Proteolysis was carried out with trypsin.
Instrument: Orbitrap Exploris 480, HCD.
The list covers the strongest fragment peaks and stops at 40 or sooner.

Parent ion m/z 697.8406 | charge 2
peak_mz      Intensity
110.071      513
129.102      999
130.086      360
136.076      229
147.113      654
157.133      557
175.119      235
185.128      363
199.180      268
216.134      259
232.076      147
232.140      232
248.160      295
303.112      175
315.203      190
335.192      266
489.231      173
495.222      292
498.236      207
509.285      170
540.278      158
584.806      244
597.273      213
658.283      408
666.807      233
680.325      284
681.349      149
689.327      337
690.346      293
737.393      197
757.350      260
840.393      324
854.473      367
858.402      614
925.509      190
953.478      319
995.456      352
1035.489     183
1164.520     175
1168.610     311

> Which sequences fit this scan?
ALTNHTVYC[+57.0215]STK, 99%

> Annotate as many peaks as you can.
110.071 = immonium H, 129.102 = y1-H2O, 130.086 = y1-NH3, 136.076 = immonium Y, 147.113 = y1, 157.133 = a2, 185.128 = b2, 248.160 = y2, 335.192 = y3, 489.231 = y8-H2O^2+, 495.222 = y4, 498.236 = y8^2+, 658.283 = y5, 689.327 = parent-NH3^2+, 737.393 = b7, 757.350 = y6, 840.393 = y7-H2O, 858.402 = y7, 995.456 = y8

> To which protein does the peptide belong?
L-xylulose reductase (Dcxr, Q91X52), residues 142 to 153.

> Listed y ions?
y1, y2, y3, y4, y5, y6, y7 and y8.

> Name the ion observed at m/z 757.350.
m/z 757.350 represents y6, namely the last 6 residues (VYCSTK), charge 1+.

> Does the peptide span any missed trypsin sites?
Zero missed sites.